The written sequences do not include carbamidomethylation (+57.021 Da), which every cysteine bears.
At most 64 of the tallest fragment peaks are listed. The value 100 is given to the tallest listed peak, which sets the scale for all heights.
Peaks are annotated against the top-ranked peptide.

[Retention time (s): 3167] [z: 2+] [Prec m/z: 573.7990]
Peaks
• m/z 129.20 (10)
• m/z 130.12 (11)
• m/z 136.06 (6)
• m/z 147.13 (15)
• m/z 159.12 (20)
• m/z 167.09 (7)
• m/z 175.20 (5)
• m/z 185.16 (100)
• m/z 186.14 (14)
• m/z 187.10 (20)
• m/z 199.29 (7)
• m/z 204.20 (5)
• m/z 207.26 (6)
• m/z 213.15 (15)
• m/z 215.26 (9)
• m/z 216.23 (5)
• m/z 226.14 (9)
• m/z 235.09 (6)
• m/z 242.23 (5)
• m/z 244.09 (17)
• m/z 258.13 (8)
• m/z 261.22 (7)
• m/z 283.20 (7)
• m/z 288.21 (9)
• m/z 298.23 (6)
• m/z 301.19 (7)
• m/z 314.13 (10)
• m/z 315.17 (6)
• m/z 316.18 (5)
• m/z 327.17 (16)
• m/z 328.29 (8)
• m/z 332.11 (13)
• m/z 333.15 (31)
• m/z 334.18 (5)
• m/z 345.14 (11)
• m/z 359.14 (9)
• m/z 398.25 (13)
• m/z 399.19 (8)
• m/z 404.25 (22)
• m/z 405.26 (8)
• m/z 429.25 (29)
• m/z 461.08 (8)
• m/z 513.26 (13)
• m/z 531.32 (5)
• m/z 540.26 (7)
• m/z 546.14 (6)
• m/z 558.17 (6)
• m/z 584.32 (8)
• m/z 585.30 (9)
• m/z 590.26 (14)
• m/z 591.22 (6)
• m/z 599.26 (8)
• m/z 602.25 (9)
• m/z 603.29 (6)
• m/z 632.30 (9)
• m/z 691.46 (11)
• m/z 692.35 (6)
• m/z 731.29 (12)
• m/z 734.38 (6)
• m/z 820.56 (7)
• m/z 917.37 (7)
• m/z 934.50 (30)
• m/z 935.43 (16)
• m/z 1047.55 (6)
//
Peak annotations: y1 at 147.13, y2 at 333.15, y3 at 404.25, y4 at 590.26, y5 at 691.46, y7 at 934.50, y8 at 1047.55, b2 at 213.15, b3 at 327.17, y1-H2O at 129.20, y1-NH3 at 130.12, y7-NH3 at 917.37, b5-NH3 at 540.26, a2 at 185.16, immonium W at 159.12, y3 M+1 at 405.26, y4 M+1 at 591.22, y5 M+1 at 692.35, y7 M+1 at 935.43
Candidate sequences:
#1 VINETWAWK (0.99)
Calculated monoisotopic mass: 1145.5869 Da
Mass error: -3.0 ppm
Protein: Hypoxia up-regulated protein 1 (HYOU1, Q9Y4L1)
Protein positions: 860-868
Taxon: Homo sapiens
Residues the ladder does not order: none

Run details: The sample analysed here came from Homo sapiens. Sample conditions: run type: fraction series; strain: HCCLM3; material: cultured cells; health: hepatocellular carcinoma; medium: DMEM with 10% fetal bovine serum; extract: whole-cell lysate tryptic peptides, high-pH reversed-phase fractionated; fraction: 5. The protease here was trypsin. Recorded with HCD fragmentation (instrument: Q Exactive HF). Fragment masses are of low resolution, good to about 0.5 m/z.